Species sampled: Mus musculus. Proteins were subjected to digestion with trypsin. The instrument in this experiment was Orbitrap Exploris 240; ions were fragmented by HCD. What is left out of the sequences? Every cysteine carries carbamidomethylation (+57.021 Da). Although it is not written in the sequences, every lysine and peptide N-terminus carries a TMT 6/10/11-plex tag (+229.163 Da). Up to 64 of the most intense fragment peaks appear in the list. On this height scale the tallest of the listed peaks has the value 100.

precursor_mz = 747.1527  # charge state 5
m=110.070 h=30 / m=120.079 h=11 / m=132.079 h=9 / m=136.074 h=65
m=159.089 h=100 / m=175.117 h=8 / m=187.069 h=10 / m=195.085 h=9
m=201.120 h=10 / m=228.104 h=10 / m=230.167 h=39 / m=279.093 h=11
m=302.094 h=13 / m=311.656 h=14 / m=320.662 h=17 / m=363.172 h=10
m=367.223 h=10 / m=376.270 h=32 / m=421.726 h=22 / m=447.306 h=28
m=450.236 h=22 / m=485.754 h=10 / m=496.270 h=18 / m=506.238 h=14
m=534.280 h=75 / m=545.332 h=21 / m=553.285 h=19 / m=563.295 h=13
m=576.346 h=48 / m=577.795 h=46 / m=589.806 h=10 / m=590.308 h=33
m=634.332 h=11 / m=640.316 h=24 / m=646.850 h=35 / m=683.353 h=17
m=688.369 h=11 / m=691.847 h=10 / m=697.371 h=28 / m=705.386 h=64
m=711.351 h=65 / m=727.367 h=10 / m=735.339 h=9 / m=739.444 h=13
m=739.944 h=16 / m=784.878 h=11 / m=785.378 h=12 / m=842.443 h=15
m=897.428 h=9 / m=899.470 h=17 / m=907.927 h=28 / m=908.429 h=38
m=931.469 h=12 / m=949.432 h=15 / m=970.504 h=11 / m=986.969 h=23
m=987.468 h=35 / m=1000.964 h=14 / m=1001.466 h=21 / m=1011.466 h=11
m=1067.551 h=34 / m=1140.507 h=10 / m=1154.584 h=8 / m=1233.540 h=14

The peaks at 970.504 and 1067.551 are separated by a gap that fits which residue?
The interval measures 97.047 and matches proline (P), residue mass 97.053.

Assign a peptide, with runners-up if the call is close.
{"HGESAWNLENRFSGWYDADLSPAGHEEAK": "firm"}

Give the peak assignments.
imm. H (110.07), imm. F (120.08), imm. Y (136.07), imm. W (159.09), internal GE (187.07), internal GH (195.09), internal LS (201.12), tag ion (230.17), internal YD (279.09), internal DAD (302.09), b4-H2O++ (311.66), b4++ (320.66), internal PAGH (363.17), b1 (367.22), y1 (376.27), y5++ (421.73), y2 (447.31), y6++ (450.24), y7++ (485.75), b7++ (506.24), y8++ (534.28), b3 (553.29), y3 (576.35), y9++ (577.80), y10++ (634.33), b4 (640.32), a5 (683.35), y11++ (691.85), y4 (705.39), b5 (711.35), y12++ (727.37), y13++ (784.88), y13++ isotope (785.38), y5 (842.44), b6 (897.43), y6 (899.47), b14++ (907.93), b14++ isotope (908.43), y7 (970.50), b15++ (1000.96), b15++ isotope (1001.47), b7 (1011.47), y8 (1067.55), y9 (1154.58)

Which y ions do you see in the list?
y1, y2, y3, y4, y5, y6, y7, y8, y9, y10, y11, y12 and y13.

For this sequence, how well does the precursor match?
Theory gives m/z 747.1634; the error is then -14.3 ppm.

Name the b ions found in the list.
b1, b3, b4, b5, b6, b7, b14 and b15.